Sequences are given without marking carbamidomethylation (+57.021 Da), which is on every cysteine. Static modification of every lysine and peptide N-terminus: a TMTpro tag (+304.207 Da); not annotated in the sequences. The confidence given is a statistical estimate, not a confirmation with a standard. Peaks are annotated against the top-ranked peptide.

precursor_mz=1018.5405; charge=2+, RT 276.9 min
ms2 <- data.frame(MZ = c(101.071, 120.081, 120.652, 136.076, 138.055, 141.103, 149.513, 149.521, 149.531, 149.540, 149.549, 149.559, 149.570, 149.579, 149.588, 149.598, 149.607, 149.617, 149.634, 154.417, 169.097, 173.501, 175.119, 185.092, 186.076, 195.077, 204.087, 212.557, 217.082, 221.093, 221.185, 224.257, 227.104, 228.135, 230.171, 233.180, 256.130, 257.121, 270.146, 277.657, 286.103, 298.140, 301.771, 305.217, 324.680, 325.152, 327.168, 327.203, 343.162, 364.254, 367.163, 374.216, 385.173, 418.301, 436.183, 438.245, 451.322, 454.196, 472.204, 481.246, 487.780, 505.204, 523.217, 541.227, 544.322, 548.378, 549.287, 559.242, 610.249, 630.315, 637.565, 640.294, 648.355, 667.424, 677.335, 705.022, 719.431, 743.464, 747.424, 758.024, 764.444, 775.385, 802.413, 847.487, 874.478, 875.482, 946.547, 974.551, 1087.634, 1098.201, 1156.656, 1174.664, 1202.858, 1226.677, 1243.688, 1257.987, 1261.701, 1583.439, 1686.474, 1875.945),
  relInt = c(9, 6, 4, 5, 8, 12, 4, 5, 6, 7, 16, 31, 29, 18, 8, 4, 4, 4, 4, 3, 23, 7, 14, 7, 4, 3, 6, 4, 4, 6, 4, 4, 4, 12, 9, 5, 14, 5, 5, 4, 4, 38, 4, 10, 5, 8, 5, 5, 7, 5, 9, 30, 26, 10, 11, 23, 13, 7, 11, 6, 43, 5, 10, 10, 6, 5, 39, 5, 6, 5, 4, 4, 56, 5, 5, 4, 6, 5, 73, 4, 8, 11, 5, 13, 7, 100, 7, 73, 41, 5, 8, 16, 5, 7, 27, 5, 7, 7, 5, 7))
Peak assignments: 775.385 [y8]; 549.287 [b2]; 648.355 [b3]; 747.424 [b4]; 875.482 [b5]; 974.551 [b6]; 1087.634 [b7]; 1174.664 [b8]; 1261.701 [b9]; 1156.656 [b8-H2O]; 1243.688 [b9-H2O]; 719.431 [a4]; 847.487 [a5]; 256.130 [int. SPA]; 298.140 [int. PAE]; 327.203 [int. VVQ]; 343.162 [int. SSPA]; 385.173 [int. SPAE]; 472.204 [int. PAESS]; 559.242 [int. PAESSS]; 101.071 [immonium Q]; 305.217 [cleaved tag]
Proposed peptides: {"EDVVQVLSSPAESSSVV": "confident, 99%"}
PTMs: only the fixed ones
Molecular formula: C81[13C]7H147N19[15N]2O33
Precursor mass error: +0.9 ppm
Bonds covered: 8 of 16
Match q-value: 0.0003
From protein: Death domain-containing membrane protein NRADD (Nradd, Q8CJ26)
Precursor neutral mass: 2035.066 Da
Order not fixed by the main ion series: E1-D2, P10-V17

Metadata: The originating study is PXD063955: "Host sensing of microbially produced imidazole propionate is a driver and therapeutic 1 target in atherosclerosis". Material from Mus musculus was analysed. The protease here was trypsin. Instrument: Orbitrap Fusion (fragmentation by HCD).